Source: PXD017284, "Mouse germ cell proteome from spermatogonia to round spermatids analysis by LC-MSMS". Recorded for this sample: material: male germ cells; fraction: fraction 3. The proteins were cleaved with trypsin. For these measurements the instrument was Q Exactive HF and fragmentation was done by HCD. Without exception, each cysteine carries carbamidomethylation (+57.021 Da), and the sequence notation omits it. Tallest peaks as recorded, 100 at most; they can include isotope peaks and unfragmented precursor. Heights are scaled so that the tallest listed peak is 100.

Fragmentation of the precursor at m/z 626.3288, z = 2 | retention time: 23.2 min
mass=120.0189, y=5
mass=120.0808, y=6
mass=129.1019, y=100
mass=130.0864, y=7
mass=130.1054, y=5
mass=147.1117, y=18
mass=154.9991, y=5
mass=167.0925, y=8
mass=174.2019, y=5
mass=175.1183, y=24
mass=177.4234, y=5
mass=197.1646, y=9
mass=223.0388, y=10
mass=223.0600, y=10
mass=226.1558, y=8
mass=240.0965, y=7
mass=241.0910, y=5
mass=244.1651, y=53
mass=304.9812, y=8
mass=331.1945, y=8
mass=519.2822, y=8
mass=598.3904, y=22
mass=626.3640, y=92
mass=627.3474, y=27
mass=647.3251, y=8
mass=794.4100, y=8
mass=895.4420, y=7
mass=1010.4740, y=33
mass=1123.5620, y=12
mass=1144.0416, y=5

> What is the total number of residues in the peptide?
11 amino acid residues.

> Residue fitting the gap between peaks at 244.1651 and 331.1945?
Observed 87.0294, residue mass 87.0320, matched to serine (S).

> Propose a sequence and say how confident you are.
KLDTFQSTSPK
Confidence in the match: 99%

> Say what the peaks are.
mz,ion
120.0808,imm F
129.1019,y1-H2O
130.0864,y1-NH3
130.1054,y1-H2O iso1
147.1117,y1
226.1558,y2-H2O
244.1651,y2
331.1945,y3
519.2822,y5
647.3251,y6
794.4100,y7
895.4420,y8
1010.4740,y9
1123.5620,y10

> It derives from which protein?
ATP-dependent RNA helicase DDX24 (Ddx24, Q9ESV0), residues 162 to 172.

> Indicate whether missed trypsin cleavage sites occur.
1, located after K1.

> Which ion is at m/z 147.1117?
Peak m/z 147.1117 -> y1: the last residue (K), charge 1+.